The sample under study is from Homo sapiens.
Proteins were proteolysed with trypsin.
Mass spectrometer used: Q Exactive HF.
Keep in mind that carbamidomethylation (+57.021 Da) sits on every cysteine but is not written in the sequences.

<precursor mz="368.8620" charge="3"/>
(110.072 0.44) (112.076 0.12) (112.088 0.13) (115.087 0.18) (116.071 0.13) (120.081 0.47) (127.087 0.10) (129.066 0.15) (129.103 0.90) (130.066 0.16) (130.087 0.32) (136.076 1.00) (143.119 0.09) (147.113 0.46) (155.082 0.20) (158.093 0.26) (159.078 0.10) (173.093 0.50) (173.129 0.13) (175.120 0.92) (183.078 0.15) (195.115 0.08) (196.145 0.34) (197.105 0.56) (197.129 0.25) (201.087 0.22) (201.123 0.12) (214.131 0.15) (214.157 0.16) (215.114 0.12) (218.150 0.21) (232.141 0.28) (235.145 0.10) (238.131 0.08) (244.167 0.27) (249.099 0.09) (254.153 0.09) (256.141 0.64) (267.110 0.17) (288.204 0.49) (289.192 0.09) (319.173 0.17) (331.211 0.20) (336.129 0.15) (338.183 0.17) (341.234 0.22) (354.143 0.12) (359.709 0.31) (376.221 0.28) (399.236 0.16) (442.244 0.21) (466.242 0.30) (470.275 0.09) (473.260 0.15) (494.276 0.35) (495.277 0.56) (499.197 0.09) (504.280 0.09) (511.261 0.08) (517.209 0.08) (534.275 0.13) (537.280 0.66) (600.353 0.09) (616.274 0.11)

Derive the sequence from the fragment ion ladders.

Converting the precursor at m/z 368.8620 (3+) to neutral mass gives 1103.564 Da.

y-ion series, C-terminus onward, starting at 19.018 (water plus a proton):
y1 147.113: +128.095 = K
y2 218.150: +71.037 = A
y3 289.192: +71.042 = A
y4 376.221: +87.029 = S
From the last y ion to the intact peptide (MH+): 728.35 = a stretch that the mass alone does not identify

b ions: N-terminus first, starting mass one proton (1.007):
b2 267.110: +266.103 = tentatively E + H, order unknown
b3 354.143: +87.033 = S
b4 517.209: +163.066 = Y
b5 616.274: +99.065 = V

Across the two ladders, b 616.274 to the complement of y 376.221: 113.08 = L/I

So far the sequence reads [266.103]SYVLSAAK, with masses in place of the unread parts. I and L are not distinguished.

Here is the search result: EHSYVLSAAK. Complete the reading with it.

- EH: calculated 266.102, observed 266.103
Total: 1103.561 Da calculated, 1103.564 Da from the precursor.

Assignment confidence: high
Ions assigned: {"110.072": "imm H", "129.103": "y1-H2O", "130.087": "y1-NH3", "136.076": "imm Y", "147.113": "y1", "201.123": "y2-NH3", "218.150": "y2", "249.099": "b2-H2O", "267.110": "b2", "289.192": "y3", "336.129": "b3-H2O", "354.143": "b3", "376.221": "y4", "499.197": "b4-H2O", "517.209": "b4", "616.274": "b5"}